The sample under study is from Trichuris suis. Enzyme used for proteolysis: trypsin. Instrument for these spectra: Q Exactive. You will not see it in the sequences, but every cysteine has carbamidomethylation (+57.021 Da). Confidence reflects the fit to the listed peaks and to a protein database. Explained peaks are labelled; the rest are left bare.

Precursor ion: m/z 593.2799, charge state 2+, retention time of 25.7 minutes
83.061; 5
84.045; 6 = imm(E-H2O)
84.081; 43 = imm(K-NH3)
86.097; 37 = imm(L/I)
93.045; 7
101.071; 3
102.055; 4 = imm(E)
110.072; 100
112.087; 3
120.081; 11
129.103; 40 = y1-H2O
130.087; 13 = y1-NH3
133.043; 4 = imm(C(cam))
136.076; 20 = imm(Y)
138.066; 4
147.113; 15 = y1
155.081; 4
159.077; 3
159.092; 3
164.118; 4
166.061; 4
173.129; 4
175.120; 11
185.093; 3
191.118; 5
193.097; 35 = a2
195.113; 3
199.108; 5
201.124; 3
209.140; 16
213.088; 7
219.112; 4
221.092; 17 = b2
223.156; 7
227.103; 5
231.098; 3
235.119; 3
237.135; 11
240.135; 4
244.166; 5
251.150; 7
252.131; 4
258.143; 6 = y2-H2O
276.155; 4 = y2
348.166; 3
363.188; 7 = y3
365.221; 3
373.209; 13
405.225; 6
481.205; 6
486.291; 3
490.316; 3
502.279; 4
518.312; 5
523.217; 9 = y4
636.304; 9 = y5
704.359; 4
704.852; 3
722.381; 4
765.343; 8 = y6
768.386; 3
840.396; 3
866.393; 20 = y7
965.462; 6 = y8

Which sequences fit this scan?
GYVTELCSEK
Confidence: 90%

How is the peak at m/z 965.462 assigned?
Identity of m/z 965.462: y8 - the last 8 residues (VTELCSEK), charge 1+.

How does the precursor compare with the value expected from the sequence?
Calculation gives m/z 593.2764, hence an error of +5.8 ppm.